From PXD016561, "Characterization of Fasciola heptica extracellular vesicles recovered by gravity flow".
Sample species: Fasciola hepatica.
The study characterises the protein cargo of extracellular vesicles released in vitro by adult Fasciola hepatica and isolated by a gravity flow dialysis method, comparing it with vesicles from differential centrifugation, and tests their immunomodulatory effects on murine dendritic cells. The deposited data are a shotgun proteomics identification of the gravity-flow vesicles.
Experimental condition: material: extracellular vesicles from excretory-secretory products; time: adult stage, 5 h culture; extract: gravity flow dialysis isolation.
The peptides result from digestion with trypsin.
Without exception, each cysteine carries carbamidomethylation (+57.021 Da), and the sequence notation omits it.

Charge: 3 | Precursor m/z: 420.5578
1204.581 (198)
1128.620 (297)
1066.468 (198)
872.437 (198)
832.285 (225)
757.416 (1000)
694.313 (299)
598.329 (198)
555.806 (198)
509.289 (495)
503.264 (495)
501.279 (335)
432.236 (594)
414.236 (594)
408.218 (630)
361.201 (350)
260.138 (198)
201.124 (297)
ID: MKKDPEVAWR, 0.99
Chemical formula: C56H90N16O15S | Share of listed intensity explained: 34% | Cleavages seen: 6 of 9 | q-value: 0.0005 | Protein: Regulator of microtubule dynamics protein 1 (D915_008527, A0A2H1C079) | Position in protein: 26-35
Annotation:
1204.581 (198) <n/a>
1128.620 (297) <y9>
1066.468 (198) <n/a>
872.437 (198) <y7>
832.285 (225) <n/a>
757.416 (1000) <n/a>
694.313 (299) <n/a>
598.329 (198) <n/a>
555.806 (198) <y9-H2O(2+)>
509.289 (495) <n/a>
503.264 (495) <b4>
501.279 (335) <n/a>
432.236 (594) <y3>
414.236 (594) <n/a>
408.218 (630) <n/a>
361.201 (350) <y2>
260.138 (198) <b2>
201.124 (297) <n/a>